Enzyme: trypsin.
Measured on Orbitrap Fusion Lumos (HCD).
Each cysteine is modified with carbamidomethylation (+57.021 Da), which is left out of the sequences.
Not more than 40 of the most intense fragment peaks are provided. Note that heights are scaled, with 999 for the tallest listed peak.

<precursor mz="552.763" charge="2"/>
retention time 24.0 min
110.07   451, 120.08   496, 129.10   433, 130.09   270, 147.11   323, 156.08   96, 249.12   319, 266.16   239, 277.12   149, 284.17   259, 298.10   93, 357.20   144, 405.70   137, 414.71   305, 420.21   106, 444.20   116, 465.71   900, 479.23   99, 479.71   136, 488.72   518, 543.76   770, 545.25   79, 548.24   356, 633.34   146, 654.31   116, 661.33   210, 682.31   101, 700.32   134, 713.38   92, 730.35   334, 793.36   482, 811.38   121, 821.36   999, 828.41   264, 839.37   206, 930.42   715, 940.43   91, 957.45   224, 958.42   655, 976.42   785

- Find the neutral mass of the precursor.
  Multiplying (m/z − 1.00728) by 2 gives a neutral mass of 1103.511 Da.

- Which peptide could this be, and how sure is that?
  FEDRLCHK
How sure: very strong, 99%

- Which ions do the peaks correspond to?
  y(1) = 147.11; y(2) = 284.17; y(3) = 444.20; y(5) = 713.38; y(5)(2+) = 357.20; y(6) = 828.41; y(6)(2+) = 414.71; y(7) = 957.45; y(7)(2+) = 479.23; b(2) = 277.12; b(4) = 548.24; b(5) = 661.33; b(6) = 821.36; b(7) = 958.42; b(7)(2+) = 479.71; y(1)-H2O = 129.10; y(1)-NH3 = 130.09; y(2)-H2O = 266.16; y(6)-NH3 = 811.38; y(6)-H2O(2+) = 405.70; y(7)-NH3 = 940.43; a(2) = 249.12; a(6) = 793.36; a(7) = 930.42; p-H2O(2+) = 543.76; int CH = 298.10; int DRLC = 545.25; immonium H = 110.07; immonium F = 120.08

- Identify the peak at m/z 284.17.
  You are looking at y(2) at m/z 284.17, which corresponds to the last 2 residues (HK), charge 1+.

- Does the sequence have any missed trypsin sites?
  1, C-terminal to R4.

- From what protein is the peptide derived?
  Glutathione S-transferase class-mu 26 kDa isozyme (P08515, Schistosoma japonicum), residues 133 to 140.

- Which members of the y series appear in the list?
  y1, y2, y3, y5, y6 and y7.